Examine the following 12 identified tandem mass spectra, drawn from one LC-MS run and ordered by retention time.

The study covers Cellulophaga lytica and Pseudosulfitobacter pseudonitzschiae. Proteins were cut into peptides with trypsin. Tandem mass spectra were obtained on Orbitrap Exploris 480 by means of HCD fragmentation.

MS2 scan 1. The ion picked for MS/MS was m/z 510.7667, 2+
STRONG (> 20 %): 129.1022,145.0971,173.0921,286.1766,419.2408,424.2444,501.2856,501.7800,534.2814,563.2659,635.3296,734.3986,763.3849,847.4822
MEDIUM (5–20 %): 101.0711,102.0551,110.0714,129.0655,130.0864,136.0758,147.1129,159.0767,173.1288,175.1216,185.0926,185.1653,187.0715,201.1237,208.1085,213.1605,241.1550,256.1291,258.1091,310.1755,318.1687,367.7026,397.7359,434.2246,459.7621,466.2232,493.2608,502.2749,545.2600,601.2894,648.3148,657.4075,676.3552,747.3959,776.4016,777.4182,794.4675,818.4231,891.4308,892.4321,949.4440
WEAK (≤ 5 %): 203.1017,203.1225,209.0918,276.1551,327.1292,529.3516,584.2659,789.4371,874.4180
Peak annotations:
147.1129  y1 +K
648.3148  y6
747.3959  y7 +V
818.4231  y8 +A
203.1017  b2 +TT
874.4180  b9
129.1022  y1-H2O
130.0864  y1-NH3
185.0926  b2-H2O
256.1291  b3-H2O
102.0551  imm. E
Candidate sequences:
* TTAVLSEDGK | 90%
Elemental formula: C42H73N11O18 | Calculated mass: 1019.5135 Da | Order taken from the database: L5-G9
Looks chimeric with: AGESIESAEK (2+), giving b2 129.0655, b3 258.1091, y2 276.1551, y4 434.2246, y5 563.2659, y6 676.3552, y7 763.3849, y9 949.4440

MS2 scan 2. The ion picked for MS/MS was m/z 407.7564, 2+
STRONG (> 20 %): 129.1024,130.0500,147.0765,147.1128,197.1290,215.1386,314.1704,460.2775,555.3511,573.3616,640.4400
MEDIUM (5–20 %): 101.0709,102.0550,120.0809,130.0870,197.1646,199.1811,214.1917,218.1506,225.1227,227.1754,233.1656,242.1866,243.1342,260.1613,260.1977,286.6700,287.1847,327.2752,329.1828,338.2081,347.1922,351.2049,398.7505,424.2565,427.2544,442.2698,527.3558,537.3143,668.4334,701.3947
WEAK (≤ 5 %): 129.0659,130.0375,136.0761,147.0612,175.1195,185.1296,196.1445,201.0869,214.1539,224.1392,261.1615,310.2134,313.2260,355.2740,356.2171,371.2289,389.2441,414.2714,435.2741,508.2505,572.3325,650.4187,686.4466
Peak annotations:
147.0765  y1 +Q
260.1613  y2 +L
242.1866  b2 +KI
313.2260  b3 +A
442.2698  b4 +E
555.3511  b5 +L
668.4334  b6 +L
129.0659  y1-H2O
130.0500  y1-NH3
243.1342  y2-NH3
356.2171  y3-NH3
424.2565  b4-H2O
650.4187  b6-H2O
214.1917  a2
414.2714  a4
527.3558  a5
640.4400  a6
398.7505  precursor-H2O++
314.1704  IAE internal
427.2544  IAEL internal
101.0709  imm. Q
102.0550  imm. E
Candidate sequences:
* KIAELLQ | 95%
Elemental formula: C37H67N9O11 | Calculated mass: 813.4960 Da | Order taken from the database: K1-I2
Looks chimeric with: ELLLEAK (2+), giving y1 147.1128, y2 218.1506, y3 347.1922, y4 460.2775, y5 573.3616, y6 686.4466

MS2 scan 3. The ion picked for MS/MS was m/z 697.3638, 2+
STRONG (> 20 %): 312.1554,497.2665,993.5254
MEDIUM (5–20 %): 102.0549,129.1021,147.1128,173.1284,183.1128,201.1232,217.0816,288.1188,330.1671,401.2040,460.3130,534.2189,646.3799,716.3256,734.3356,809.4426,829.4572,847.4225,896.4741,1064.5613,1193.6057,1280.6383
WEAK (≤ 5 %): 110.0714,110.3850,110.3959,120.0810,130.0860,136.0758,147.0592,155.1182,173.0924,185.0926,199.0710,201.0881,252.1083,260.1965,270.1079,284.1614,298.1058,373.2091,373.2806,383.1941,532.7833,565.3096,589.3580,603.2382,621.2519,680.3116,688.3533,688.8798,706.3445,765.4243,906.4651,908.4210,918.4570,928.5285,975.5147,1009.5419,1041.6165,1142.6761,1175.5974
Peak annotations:
147.1128  y1 +K
260.1965  y2 +I
373.2806  y3 +I
460.3130  y4 +S
589.3580  y5 +E
646.3799  y6 +G
809.4426  y7 +Y
896.4741  y8 +S
993.5254  y9 +P
497.2665  y9++
1064.5613  y10 +A
532.7833  y10++
1193.6057  y11 +E
1280.6383  y12 +S
201.1232  b2 +LS
330.1671  b3 +E
401.2040  b4 +A
129.1021  y1-H2O
130.0860  y1-NH3
975.5147  y9-H2O
1175.5974  y11-H2O
183.1128  b2-H2O
312.1554  b3-H2O
383.1941  b4-H2O
173.1284  a2
373.2091  a4
688.3533  precursor-H2O++
173.0924  EA-CO internal
185.0926  PS internal
199.0710  SE-H2O internal
201.0881  EA internal
217.0816  SE internal
270.1079  SEA-H2O internal
288.1188  SEA internal
534.2189  PSYGE internal
621.2519  PSYGES internal
102.0549  imm. E
136.0758  imm. Y
Candidate sequences:
* LSEAPSYGESIIK | 99%
Elemental formula: C62H100N14O22 | Calculated mass: 1392.7137 Da | Order taken from the database: none

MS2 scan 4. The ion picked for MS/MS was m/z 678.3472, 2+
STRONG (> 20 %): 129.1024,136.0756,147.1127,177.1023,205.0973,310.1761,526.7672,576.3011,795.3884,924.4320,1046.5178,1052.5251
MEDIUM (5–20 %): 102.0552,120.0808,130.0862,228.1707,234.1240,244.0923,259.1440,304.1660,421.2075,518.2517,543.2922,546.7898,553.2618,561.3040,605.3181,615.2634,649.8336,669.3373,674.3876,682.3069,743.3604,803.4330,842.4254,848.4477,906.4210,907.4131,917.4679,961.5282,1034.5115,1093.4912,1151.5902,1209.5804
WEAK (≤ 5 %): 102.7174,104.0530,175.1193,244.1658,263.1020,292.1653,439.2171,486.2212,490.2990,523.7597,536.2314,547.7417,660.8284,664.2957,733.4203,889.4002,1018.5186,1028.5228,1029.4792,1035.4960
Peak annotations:
147.1127  y1 +K
310.1761  y2 +Y
439.2171  y3 +E
553.2618  y4 +N
682.3069  y5 +E
795.3884  y6 +L
924.4320  y7 +E
1052.5251  y8 +K
526.7672  y8++
1151.5902  y9 +V
576.3011  y9++
649.8336  y10++ +F
205.0973  b2 +GF
304.1660  b3 +V
561.3040  b5 +KE
674.3876  b6 +L
803.4330  b7 +E
917.4679  b8 +N
1046.5178  b9 +E
523.7597  b9++
1209.5804  b10 +Y
129.1024  y1-H2O
130.0862  y1-NH3
292.1653  y2-H2O
421.2075  y3-H2O
536.2314  y4-NH3
664.2957  y5-H2O
906.4210  y7-H2O
907.4131  y7-NH3
1034.5115  y8-H2O
1035.4960  y8-NH3
518.2517  y8-NH3++
543.2922  b5-H2O
177.1023  a2
1018.5186  a9
669.3373  precursor-H2O++
228.1707  VK internal
244.0923  EN internal
486.2212  ELEN internal
102.0552  imm. E
120.0808  imm. F
136.0756  imm. Y
Candidate sequences:
* GFVKELENEYK | 99%
Elemental formula: C62H94N14O20 | Calculated mass: 1354.6769 Da | Order taken from the database: none

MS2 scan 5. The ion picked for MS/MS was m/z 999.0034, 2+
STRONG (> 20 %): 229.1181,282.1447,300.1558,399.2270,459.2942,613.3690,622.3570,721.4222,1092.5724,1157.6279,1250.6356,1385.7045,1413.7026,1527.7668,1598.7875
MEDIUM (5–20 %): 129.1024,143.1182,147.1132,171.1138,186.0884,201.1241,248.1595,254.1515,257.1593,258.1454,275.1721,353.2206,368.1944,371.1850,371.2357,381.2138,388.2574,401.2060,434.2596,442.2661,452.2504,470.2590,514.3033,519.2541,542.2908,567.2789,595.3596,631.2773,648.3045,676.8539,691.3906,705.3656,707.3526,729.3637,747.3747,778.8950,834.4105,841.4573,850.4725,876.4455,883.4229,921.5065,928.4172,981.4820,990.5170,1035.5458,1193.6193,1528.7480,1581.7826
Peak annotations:
147.1132  y1 +K
275.1721  y2 +Q
388.2574  y3 +I
459.2942  y4 +A
622.3570  y5 +Y
721.4222  y6 +V
850.4725  y7 +E
921.5065  y8 +A
1035.5458  y9 +N
1092.5724  y10 +G
1193.6193  y11 +T
1250.6356  y12 +G
1413.7026  y13 +Y
707.3526  y13++
1527.7668  y14 +N
1598.7875  y15 +A
229.1181  b2 +EV
300.1558  b3 +A
399.2270  b4 +V
470.2590  b5 +A
747.3747  b7 +NY
129.1024  y1-H2O
257.1593  y2-H2O
258.1454  y2-NH3
371.2357  y3-NH3
442.2661  y4-NH3
1581.7826  y15-NH3
876.4455  y17-NH3++
282.1447  b3-H2O
381.2138  b4-H2O
452.2504  b5-H2O
567.2789  b6-NH3
729.3637  b7-H2O
201.1241  a2
143.1182  VA-CO internal
171.1138  VA internal
186.0884  AN internal
Candidate sequences:
* EVAVANYGTGNAEVYAIQK | 99%
Elemental formula: C88H137N23O30 | Calculated mass: 1995.9902 Da | Order taken from the database: E1-V2
Looks chimeric with: VKNGTLPMPAINVNDSVTK (2+), giving y2 248.1595, y4 434.2596, b6 613.3690, b8 841.4573, y13 1385.7045

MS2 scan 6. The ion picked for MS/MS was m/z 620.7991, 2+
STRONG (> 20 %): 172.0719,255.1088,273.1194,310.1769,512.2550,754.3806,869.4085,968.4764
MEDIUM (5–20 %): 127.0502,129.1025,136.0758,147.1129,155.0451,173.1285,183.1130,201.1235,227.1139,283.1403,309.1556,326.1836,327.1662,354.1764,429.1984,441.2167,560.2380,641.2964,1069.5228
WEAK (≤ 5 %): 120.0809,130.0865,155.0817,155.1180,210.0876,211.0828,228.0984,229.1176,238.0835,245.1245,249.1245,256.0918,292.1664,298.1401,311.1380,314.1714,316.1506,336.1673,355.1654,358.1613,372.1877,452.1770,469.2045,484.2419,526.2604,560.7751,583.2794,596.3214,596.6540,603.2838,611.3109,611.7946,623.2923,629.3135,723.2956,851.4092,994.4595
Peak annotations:
147.1129  y1 +K
310.1769  y2 +Y
441.2167  y3 +M
512.2550  y4 +A
641.2964  y5 +E
754.3806  y6 +L
869.4085  y7 +D
968.4764  y8 +V
1069.5228  y9 +T
172.0719  b2 +GN
273.1194  b3 +T
372.1877  b4 +V
129.1025  y1-H2O
130.0865  y1-NH3
292.1664  y2-H2O
623.2923  y5-H2O
526.2604  y9-H2O++
155.0451  b2-NH3
255.1088  b3-H2O
256.0918  b3-NH3
354.1764  b4-H2O
355.1654  b4-NH3
469.2045  b5-H2O
245.1245  a3
611.7946  precursor-H2O++
173.1285  TV-CO internal
183.1130  TV-H2O internal
201.1235  TV internal
229.1176  DL internal
298.1401  TVD-H2O internal
314.1714  LEA internal
316.1506  TVD internal
358.1613  DLE internal
429.1984  DLEA internal
136.0758  imm. Y
Candidate sequences:
* GNTVDLEAMYK | 99%
Elemental formula: C53H85N13O19S | Calculated mass: 1239.5805 Da | Order taken from the database: G1-N2

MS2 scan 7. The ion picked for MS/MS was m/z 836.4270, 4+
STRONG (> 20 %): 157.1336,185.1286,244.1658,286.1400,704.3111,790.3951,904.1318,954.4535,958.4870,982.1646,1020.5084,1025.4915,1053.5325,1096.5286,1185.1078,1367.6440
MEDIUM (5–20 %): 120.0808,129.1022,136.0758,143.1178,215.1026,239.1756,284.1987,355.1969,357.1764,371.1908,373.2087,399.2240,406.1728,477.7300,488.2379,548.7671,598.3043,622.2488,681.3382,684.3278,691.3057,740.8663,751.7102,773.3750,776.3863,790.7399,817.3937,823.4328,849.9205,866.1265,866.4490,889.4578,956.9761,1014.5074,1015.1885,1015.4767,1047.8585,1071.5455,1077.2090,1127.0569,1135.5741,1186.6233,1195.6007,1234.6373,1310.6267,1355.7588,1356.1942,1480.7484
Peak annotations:
244.1658  y2 +PK
488.2379  y4 +ED
704.3111  y6 +SE
817.3937  y7 +I
954.4535  y8 +H
477.7300  y8++
1025.4915  y9 +A
1096.5286  y10 +A
548.7671  y10++
1195.6007  y11 +V
598.3043  y11++
1310.6267  y12 +D
1367.6440  y13 +G
684.3278  y13++
1480.7484  y14 +I
740.8663  y14++
776.3863  y15++ +A
849.9205  y16++ +F
956.9761  y18++ +DV
1071.5455  y20++ +TK
1135.5741  y21++ +Q
1185.1078  y22++ +V
790.3951  y22+++
1234.6373  y23++ +V
823.4328  y23+++
866.1265  y24+++ +Q
904.1318  y25+++ +N
958.4870  y26+++ +Y
982.1646  y27+++ +A
1020.5084  y28+++ +D
1053.5325  y29+++ +V
1077.2090  y30+++ +A
185.1286  b2 +IA
284.1987  b3 +V
399.2240  b4 +D
129.1022  y1-H2O
1127.0569  y21-NH3++
1186.6233  b23-NH3++
157.1336  a2
215.1026  VD internal
286.1400  AVD internal
357.1764  AVDA internal
406.1728  YNQ internal
120.0808  imm. F
136.0758  imm. Y
Candidate sequences:
* IAVDAYNQVVQTKDVFAIGDVAAHISEEDPK | 98%
Elemental formula: C148H232N38O50 | Calculated mass: 3341.6780 Da | Order taken from the database: T12-K13, D14-V15, S26-E27, E28-D29, P30-K31

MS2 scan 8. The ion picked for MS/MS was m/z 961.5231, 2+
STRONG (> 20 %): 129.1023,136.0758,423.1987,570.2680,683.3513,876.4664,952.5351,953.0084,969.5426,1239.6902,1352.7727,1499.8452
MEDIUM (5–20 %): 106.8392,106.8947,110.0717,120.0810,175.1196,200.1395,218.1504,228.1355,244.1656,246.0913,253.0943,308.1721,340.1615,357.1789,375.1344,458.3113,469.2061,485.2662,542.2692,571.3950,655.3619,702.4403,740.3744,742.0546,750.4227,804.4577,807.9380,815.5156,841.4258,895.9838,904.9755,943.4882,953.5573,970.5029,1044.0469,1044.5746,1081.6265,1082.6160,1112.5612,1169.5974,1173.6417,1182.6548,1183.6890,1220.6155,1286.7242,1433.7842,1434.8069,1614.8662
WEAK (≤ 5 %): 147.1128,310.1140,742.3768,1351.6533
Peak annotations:
175.1196  y1 +R
458.3113  y4 +GLL
571.3950  y5 +L
702.4403  y6 +M
815.5156  y7 +L
1081.6265  y9 +EH
1182.6548  y10 +T
1239.6902  y11 +G
1352.7727  y12 +I
1499.8452  y13 +F
750.4227  y13++
1614.8662  y14 +D
807.9380  y14++
876.4664  y15++ +H
904.9755  y16++ +G
308.1721  b3 +LGH
423.1987  b4 +D
570.2680  b5 +F
683.3513  b6 +I
740.3744  b7 +G
841.4258  b8 +T
1220.6155  b11 +EHL
1351.6533  b12 +M
895.9838  y16-H2O++
542.2692  a5
655.3619  a6
953.0084  precursor-NH3++
253.0943  HD internal
310.1140  GHD internal
110.0717  imm. H
120.0810  imm. F
Candidate sequences:
* LGHDFIGTEHLMLGLLR | 99%
Elemental formula: C87H140N24O23S | Calculated mass: 1921.0244 Da | Order taken from the database: E9-H10, G14-L16

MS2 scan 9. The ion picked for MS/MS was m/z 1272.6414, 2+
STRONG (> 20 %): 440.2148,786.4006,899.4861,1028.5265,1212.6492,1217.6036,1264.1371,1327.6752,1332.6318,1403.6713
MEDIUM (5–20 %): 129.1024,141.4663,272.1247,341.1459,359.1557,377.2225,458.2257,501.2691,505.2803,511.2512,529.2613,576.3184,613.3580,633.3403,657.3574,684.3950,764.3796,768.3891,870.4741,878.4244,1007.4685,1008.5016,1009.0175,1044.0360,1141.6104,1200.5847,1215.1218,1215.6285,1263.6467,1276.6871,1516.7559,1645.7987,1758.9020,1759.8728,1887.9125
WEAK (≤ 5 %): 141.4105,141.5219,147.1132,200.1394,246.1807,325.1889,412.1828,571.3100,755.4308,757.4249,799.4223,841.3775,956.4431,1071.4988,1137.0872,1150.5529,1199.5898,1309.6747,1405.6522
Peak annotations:
147.1132  y1 +K
246.1807  y2 +V
377.2225  y3 +M
505.2803  y4 +Q
576.3184  y5 +A
633.3403  y6 +G
764.3796  y7 +M
878.4244  y8 +N
1007.4685  y9 +E
1217.6036  y11 +PL
1332.6318  y12 +D
1403.6713  y13 +A
1516.7559  y14 +L
1645.7987  y15 +E
1887.9125  y17 +EI
1044.0360  y19++ +AK
1137.0872  y21++ +SV
1215.1218  y23++ +GV
272.1247  b3 +DGV
359.1557  b4 +S
458.2257  b5 +V
529.2613  b6 +A
657.3574  b7 +K
786.4006  b8 +E
899.4861  b9 +I
1028.5265  b10 +E
1141.6104  b11 +L
1212.6492  b12 +A
1327.6752  b13 +D
1199.5898  b23++
129.1024  y1-H2O
1200.5847  y11-NH3
341.1459  b4-H2O
440.2148  b5-H2O
511.2512  b6-H2O
768.3891  b8-H2O
1309.6747  b13-H2O
501.2691  a6
1263.6467  precursor-H2O++
1264.1371  precursor-NH3++
200.1394  AK internal
1215.6285  y23++ 13C
Candidate sequences:
* DGVSVAKEIELADPLENMGAQMVK | 99%
Elemental formula: C108H182N28O38S2 | Calculated mass: 2543.2611 Da | Order taken from the database: G2-V3, P14-L15

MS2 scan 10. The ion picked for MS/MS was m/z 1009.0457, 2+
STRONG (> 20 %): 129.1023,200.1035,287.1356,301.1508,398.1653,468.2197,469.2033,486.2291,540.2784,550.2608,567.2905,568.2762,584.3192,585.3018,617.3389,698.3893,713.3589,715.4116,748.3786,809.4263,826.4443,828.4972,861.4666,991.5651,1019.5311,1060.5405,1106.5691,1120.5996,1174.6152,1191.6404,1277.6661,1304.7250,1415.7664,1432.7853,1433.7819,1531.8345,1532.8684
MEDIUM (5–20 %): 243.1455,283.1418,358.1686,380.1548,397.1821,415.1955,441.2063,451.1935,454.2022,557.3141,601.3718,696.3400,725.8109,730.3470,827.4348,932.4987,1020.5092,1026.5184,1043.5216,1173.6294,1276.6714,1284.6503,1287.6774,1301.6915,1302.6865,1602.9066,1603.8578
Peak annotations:
601.3718  y5
715.4116  y6 +N
828.4972  y7 +L
991.5651  y8 +Y
1120.5996  y9 +E
1191.6404  y10 +A
1304.7250  y11 +I
1432.7853  y12 +Q
200.1035  b3 +GAA
301.1508  b4 +T
415.1955  b5 +N
486.2291  b6 +A
585.3018  b7 +V
713.3589  b8 +Q
826.4443  b9 +I
1026.5184  b11 +AE
698.3893  y6-NH3
1173.6294  y10-H2O
1174.6152  y10-NH3
1415.7664  y12-NH3
283.1418  b4-H2O
397.1821  b5-H2O
398.1653  b5-NH3
468.2197  b6-H2O
469.2033  b6-NH3
567.2905  b7-H2O
568.2762  b7-NH3
696.3400  b8-NH3
1284.6503  b13-H2O
243.1455  NK internal
287.1356  ATN internal
1433.7819  y12 13C
Candidate sequences:
* GAATNAVQIAEYLNNNKLL | 99%
Elemental formula: C88H145N25O29 | Calculated mass: 2016.0640 Da | Order taken from the database: G1-A3, N15-L19
Looks chimeric with: YSGGVENALEMQNGVAQGLSSAIMTNNLR (3+), giving y5 617.3389, y6 748.3786, y7 861.4666, y8 932.4987, y9 1019.5311, y10 1106.5691, y12 1276.6714

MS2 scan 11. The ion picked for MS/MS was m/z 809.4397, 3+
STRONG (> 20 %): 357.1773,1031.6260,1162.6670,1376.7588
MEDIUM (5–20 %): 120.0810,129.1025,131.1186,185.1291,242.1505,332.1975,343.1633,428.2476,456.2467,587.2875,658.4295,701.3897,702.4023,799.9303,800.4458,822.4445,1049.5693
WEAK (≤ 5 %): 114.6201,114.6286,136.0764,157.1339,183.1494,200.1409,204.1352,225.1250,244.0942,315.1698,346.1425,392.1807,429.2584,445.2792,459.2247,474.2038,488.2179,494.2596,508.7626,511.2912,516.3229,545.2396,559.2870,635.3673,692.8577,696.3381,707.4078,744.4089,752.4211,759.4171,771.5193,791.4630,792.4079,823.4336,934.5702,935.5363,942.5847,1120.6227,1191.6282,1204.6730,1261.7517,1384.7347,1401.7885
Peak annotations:
204.1352  y2 +GK
707.4078  y6
822.4445  y7 +D
935.5363  y8 +L
1049.5693  y9 +N
1191.6282  y11 +AA
1401.7885  y13 +PL
701.3897  y13++
185.1291  b2 +AI
332.1975  b3 +F
445.2792  b4 +I
129.1025  y1-H2O
315.1698  y3-NH3
428.2476  y4-NH3
1384.7347  y13-NH3
157.1339  a2
120.0810  imm. F
136.0764  imm. Y
Candidate sequences:
* AIFISGYTTAPLAANLDYVLQGK | 90%
Elemental formula: C113H176N26O33 | Calculated mass: 2425.2893 Da | Order taken from the database: A1-I2, S5-A10, P11-L12, Y18-Q21, G22-K23
Looks chimeric with: LQDVMPYIVTAVLR (2+), giving b2 242.1505, b3 357.1773, b4 456.2467, b5 587.2875, y6 658.4295, y8 934.5702, y9 1031.6260, y10 1162.6670, y12 1376.7588

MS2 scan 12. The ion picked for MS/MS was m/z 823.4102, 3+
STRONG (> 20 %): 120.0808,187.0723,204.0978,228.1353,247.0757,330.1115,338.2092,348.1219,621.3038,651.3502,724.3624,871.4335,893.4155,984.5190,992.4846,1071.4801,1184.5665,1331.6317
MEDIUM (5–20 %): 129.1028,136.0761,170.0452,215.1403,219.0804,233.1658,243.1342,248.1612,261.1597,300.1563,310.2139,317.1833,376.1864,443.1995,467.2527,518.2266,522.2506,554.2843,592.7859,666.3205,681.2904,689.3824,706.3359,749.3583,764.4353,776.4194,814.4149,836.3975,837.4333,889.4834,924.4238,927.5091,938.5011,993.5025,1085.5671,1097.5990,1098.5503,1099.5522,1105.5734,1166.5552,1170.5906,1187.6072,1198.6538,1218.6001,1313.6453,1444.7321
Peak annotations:
248.1612  y2 +TK
621.3038  y7
749.3583  y9 +GA
836.3975  y10 +S
893.4155  y11 +G
992.4846  y12 +V
1105.5734  y13 +I
338.2092  b3 +[Gln->pyro-Glu]-QII
467.2527  b4 +E
554.2843  b5 +S
129.1028  y1-H2O
1170.5906  y24-NH3++
724.3624  b7-H2O
310.2139  a3
136.0761  imm. Y
Candidate sequences:
* [Gln->pyro-Glu]-QIIESSTMYDVIIVGSGAGGGMATK | 90%
Elemental formula: C106H174N26O37S2 | Calculated mass: 2467.1975 Da | Order taken from the database: Q1-I3, S6-I12, G17-A18, G19-A23, T24-K25